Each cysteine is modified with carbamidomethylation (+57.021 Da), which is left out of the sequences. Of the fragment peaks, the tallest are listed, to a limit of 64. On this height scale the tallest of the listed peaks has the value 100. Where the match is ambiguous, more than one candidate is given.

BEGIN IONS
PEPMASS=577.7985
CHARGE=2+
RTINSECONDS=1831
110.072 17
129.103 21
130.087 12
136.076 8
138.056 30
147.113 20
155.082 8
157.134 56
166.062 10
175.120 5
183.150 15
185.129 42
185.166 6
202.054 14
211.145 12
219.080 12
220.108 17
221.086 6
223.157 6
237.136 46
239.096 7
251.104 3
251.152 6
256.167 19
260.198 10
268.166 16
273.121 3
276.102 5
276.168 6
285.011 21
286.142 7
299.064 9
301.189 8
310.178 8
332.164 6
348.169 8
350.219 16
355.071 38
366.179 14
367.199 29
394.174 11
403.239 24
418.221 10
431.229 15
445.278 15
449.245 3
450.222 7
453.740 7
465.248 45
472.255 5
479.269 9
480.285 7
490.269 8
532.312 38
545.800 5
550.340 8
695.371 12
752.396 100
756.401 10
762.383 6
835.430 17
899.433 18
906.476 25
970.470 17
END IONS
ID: ALAM(+15.99)GYSGQLK [firm]
Modifications: oxidation on M4
Formula: C50H83N13O16S
Error: +2.0 ppm
Share of listed intensity explained: 45%
From protein: THO complex subunit 2 (THOC2, Q8NI27)
Protein positions: 1164-1174
Taxon: Homo sapiens
Neutral mass: 1153.582 Da
Order not fixed by the main ion series: A1-L2, G8-Q9
Matched peaks: y1-18 at 129.103, y1-17 at 130.087, Imm-Y at 136.076, y1 at 147.113, a2 at 157.134, b2 at 185.129, b3 at 256.167, y2 at 260.198, internal-SGQ at 273.121, internal-AM(+15.99)G at 276.102, internal-LAM(+15.99) at 332.164, y8-64^2+ at 418.221, y4 at 445.278, y8^2+ at 450.222, y5 at 532.312, precursor-64^2+ at 545.800, y6 at 695.371, y7 at 752.396, y8-64 at 835.430, y8 at 899.433, y9-64 at 906.476, y9 at 970.470

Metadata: The sample originates from Homo sapiens. Fragmentation | HCD.